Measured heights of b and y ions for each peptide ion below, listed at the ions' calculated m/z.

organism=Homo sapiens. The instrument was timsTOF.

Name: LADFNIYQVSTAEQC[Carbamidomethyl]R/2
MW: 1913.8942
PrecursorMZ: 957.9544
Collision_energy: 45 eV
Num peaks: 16
335.1496 29 y2
447.2238 27 b4
463.2082 40 y3
561.2667 38 b5
592.2508 40 y4
663.2879 29 y5
674.3508 32 b6
764.3356 9 y6
837.4141 33 b7
851.3676 100 y7
950.4360 44 y8
965.4727 47 b8
1078.4946 34 y9
1151.5731 39 b10
1241.5579 27 y10
1354.6420 5 y11

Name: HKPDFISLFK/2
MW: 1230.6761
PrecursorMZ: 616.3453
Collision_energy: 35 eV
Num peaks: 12
266.1612 45 b2
294.1812 48 y2
407.2653 41 y3
494.2973 100 y4
607.3813 36 y5
625.3093 14 b5
738.3933 26 b6
754.4498 10 y6
869.4767 31 y7
966.5295 98 y8
1085.5779 16 b9
1094.6245 13 y9

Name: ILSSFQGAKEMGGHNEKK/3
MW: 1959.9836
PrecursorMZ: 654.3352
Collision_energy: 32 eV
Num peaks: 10
227.1754 36 b2
314.2074 3 b3
401.2395 31 b4
579.2902 7 y10^2
655.3522 22 y5
780.8830 59 y14^2
824.3990 31 y15^2
867.9150 100 y16^2
907.9464 29 b17^2
924.4571 51 y17^2

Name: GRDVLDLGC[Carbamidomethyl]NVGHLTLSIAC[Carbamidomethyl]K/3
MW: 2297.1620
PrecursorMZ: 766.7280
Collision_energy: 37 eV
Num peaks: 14
307.1435 69 y2
378.1806 45 y3
550.3000 59 y10^2
599.8343 51 y11^2
656.3362 53 b6
691.3807 76 y6
697.3357 41 b13^2
736.8710 79 y13^2
792.4284 32 y7
804.4016 40 b15^2
904.4596 100 b17^2
961.0016 71 b18^2
996.5202 93 b19^2
1099.5929 31 y10

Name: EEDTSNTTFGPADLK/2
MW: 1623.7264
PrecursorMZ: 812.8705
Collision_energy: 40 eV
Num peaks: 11
475.1671 54 b4
543.3137 41 y5
600.3351 84 y6
676.2421 45 b6
747.4036 100 y7
848.4512 40 y8
949.4989 55 y9
1063.5419 38 y10
1150.5739 47 y11
1365.5441 52 b13
1366.6486 16 y13

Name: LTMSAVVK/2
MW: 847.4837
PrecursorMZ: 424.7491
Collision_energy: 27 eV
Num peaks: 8
215.1390 91 b2
246.1812 44 y2
345.2496 81 y3
416.2867 48 y4
503.3188 77 y5
634.3593 63 y6
702.3855 52 b7
735.4069 100 y7

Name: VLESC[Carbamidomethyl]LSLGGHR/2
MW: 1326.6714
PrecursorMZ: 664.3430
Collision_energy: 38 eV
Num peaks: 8
342.2024 5 b3
426.2208 22 y4
539.3049 53 y5
626.3369 100 y6
739.4210 45 y7
899.4516 10 y8
986.4836 48 y9
1115.5262 18 y10

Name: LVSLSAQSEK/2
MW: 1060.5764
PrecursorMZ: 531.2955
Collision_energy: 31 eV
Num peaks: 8
300.1918 100 b3
363.1874 73 y3
491.2460 58 y4
562.2831 63 y5
649.3151 69 y6
762.3992 69 y7
786.4356 71 b8
849.4312 36 y8

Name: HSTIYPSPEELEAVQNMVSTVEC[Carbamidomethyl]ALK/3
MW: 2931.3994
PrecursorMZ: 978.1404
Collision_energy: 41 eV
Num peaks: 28
260.1969 41 y2
326.1459 46 b3
439.2299 36 b4
491.2646 54 y4
506.7404 58 b9^2
571.2617 57 b10^2
602.2933 78 b5
620.3073 61 y5
627.8037 60 b11^2
690.3365 34 y12^2
692.3250 43 b12^2
719.3756 52 y6
727.8436 45 b13^2
739.8707 51 y13^2
777.3777 59 b14^2
786.3781 80 b7
820.4233 40 y7
841.4070 77 b15^2
896.4526 34 y16^2
898.4285 51 b16^2
907.4553 100 y8
963.9487 59 b17^2
1013.4830 49 b18^2
1137.5642 28 y10
1141.5160 13 b10
1251.6072 30 y11
1379.6658 30 y12
1383.6427 25 b12

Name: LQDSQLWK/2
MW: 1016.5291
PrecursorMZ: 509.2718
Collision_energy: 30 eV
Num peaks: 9
333.1921 58 y2
357.1768 87 b3
444.2089 29 b4
446.2762 50 y3
572.2675 62 b5
661.3668 37 y5
776.3937 100 y6
871.4308 37 b7
904.4523 47 y7

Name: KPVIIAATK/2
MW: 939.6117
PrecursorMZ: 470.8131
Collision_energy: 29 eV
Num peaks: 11
319.1976 91 y3
325.2234 99 b3
390.2347 79 y4
438.3075 33 b4
503.3188 93 y5
551.3915 99 b5
616.4028 100 y6
622.4286 78 b6
715.4713 85 y7
794.5134 59 b8
812.5240 88 y8

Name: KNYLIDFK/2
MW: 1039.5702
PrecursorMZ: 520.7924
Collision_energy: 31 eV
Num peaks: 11
294.1812 57 y2
406.2085 23 b3
409.2082 100 y3
519.2925 72 b4
522.2922 14 y4
632.3766 63 b5
635.3763 23 y5
747.4036 48 b6
798.4396 44 y6
894.4720 39 b7
912.4825 50 y7

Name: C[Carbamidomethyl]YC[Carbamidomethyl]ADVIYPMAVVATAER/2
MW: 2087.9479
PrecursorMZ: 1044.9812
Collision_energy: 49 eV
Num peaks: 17
375.1987 36 y3
484.1319 72 b3
547.2834 62 y5
555.1690 45 b4
646.3519 56 y6
670.1960 100 b5
745.4203 23 y7
769.2644 55 b6
816.4574 24 y8
882.3484 77 b7
947.4979 87 y9
1044.5507 62 y10
1045.4117 28 b8
1207.6140 30 y11
1320.6980 27 y12
1419.7665 16 y13
1534.7933 23 y14

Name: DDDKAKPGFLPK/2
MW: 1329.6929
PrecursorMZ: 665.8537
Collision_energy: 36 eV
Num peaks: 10
244.1656 50 y2
474.1831 34 b4
545.2202 80 b5
658.3923 90 y6
673.3151 100 b6
786.4872 40 y7
857.5244 64 y8
974.4578 46 b9
985.6193 17 y9
1087.5419 46 b10